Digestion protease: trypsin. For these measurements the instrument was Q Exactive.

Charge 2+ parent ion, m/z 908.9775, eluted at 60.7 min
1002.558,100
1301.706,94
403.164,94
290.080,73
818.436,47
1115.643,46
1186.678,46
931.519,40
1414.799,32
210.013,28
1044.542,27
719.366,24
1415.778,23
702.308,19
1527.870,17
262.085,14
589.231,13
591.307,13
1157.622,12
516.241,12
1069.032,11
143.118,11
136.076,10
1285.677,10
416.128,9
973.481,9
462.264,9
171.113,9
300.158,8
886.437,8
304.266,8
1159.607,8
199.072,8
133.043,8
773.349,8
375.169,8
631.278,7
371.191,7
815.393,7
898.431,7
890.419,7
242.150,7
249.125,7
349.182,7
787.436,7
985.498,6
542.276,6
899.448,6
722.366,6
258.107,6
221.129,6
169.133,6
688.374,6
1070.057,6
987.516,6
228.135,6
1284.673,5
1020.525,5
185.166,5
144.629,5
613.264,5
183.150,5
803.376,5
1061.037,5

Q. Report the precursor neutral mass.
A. A neutral mass of 1815.940 Da follows from (m/z − 1.00728) × 2.

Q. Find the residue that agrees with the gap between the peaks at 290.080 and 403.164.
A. Delta = 113.084; match: leucine or isoleucine (L/I) (residue mass 113.084).

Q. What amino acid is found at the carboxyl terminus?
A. R, that is, arginine.

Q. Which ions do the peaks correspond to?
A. 349.182: y3 +SSR, 462.264: y4 +L, 591.307: y5 +E, 719.366: y6 +Q, 818.436: y7 +V, 931.519: y8 +I, 1002.558: y9 +A, 1115.643: y10 +I, 1186.678: y11 +A, 1301.706: y12 +D, 1414.799: y13 +I, 1527.870: y14 +L, 290.080: b2 +C(+57.02)E, 403.164: b3 +L, 631.278: b5 +ID, 702.308: b6 +A, 815.393: b7 +I, 886.437: b8 +A, 1284.673: y12-NH3, 613.264: b5-H2O, 133.043: a1, 262.085: a2, 375.169: a3, 228.135: internal-VQ, 258.107: internal-QE, 371.191: internal-QEL

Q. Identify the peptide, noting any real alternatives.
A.
* C(+57.02)ELIDAIAIVQELSSR, probability 99%